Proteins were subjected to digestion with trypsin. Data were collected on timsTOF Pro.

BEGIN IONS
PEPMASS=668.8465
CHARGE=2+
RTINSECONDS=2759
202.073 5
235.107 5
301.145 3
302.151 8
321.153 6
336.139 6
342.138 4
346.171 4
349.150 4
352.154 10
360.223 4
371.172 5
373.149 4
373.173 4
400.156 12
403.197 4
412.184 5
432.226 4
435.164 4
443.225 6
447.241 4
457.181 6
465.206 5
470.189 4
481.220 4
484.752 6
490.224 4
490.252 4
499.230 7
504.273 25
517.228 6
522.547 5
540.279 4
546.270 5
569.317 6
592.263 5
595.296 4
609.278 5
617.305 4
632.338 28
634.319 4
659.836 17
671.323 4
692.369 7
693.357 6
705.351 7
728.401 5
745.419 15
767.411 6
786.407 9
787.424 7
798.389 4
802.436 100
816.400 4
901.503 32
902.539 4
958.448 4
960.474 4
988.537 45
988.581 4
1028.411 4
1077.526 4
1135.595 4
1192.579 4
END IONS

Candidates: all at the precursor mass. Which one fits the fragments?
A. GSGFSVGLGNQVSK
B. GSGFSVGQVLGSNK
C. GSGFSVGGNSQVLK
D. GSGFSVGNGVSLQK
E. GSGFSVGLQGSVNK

E
How many b and y ions does each candidate match? 9 for A, 7 for B, 7 for C, 7 for D and 11 for E.

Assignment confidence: 99%
Matched peaks: y3 = 360.223, y5 = 504.273, y6 = 632.338, y7 = 745.419, y8 = 802.436, y9 = 901.503, y10 = 988.537, y11 = 1135.595, b4 = 349.150, b7 = 592.263, b8 = 705.351, y7-NH3 = 728.401, b6-H2O = 517.228, b9-NH3 = 816.400, a4 = 321.153, precursor-H2O++ = 659.836, int(FS) = 235.107